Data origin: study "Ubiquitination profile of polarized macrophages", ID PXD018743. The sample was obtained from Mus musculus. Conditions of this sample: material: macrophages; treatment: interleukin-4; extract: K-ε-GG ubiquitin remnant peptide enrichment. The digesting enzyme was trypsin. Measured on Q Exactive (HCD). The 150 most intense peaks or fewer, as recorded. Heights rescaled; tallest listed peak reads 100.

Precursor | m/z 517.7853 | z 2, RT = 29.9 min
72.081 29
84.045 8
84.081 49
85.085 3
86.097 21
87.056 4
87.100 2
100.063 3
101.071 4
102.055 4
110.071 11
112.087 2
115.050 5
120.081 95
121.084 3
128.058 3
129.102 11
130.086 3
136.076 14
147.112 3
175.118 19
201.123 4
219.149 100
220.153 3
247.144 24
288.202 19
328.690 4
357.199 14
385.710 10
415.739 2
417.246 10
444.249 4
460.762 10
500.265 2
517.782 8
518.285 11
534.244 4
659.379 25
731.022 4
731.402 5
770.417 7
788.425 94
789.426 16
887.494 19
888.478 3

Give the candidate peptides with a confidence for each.
1. FVEK(gg)EIR 0.99

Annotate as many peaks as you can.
{"72.081": "imm V", "84.045": "imm E-H2O", "86.097": "imm L/I", "87.100": "imm L/I isotope", "102.055": "imm E", "112.087": "imm R-NH3", "120.081": "imm F", "121.084": "imm F isotope", "175.118": "y1", "219.149": "a2", "220.153": "a2 isotope", "247.144": "b2", "288.202": "y2", "385.710": "y5-H2O^2+", "417.246": "y3", "444.249": "y6^2+", "517.782": "parent^2+", "659.379": "y4", "770.417": "y5-H2O", "788.425": "y5", "789.426": "y5 isotope", "887.494": "y6"}